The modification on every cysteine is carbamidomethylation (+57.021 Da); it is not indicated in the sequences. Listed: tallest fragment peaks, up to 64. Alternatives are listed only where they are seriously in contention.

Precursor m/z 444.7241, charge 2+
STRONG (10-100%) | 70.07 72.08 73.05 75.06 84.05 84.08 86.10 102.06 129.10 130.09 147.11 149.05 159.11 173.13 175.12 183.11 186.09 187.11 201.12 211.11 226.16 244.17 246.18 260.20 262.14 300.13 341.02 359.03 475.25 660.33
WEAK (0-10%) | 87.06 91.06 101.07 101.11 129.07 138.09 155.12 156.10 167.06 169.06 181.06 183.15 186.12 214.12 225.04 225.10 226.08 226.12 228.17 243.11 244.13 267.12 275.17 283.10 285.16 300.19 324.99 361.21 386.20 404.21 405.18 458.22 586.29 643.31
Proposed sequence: EVGQNVDK 99%
Mods: none
Chemical formula: C36H61N11O15
Monoisotopic mass: 887.4349 Da
Precursor error: -1.4 ppm
Backbone bonds with an ion: 5 of 7
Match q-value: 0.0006
From protein: Ribonuclease J 1 (rnj1, Q99V09)
Precursor neutral mass: 887.434 Da
Order not shown by the fragments: E1-V2, G3-Q4
Fragment assignments:
- V immonium, 72.08
- E-18 immonium, 84.05
- K-17 immonium, 84.08
- N immonium, 87.06
- Q immonium, 101.07
- K immonium, 101.11
- a1, 102.06
- y1-18, 129.10
- y1-17, 130.09
- y1, 147.11
- a2, 201.12
- b2-18, 211.11
- y2-18, 244.13
- y2, 262.14
- VGQ internal, 285.16
- GQN internal, 300.13
- y3, 361.21
- y4-17, 458.22
- y4, 475.25
- y5-17, 586.29
- y6-17, 643.31
- y6, 660.33

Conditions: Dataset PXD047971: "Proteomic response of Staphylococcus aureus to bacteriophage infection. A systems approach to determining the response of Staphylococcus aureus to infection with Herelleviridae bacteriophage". Biological source: Staphylococcus aureus. The sample: strain: SA191REV (sequence type 239); material: cells; medium: LB. The proteins were cleaved with trypsin. Instrument | Q Exactive HF.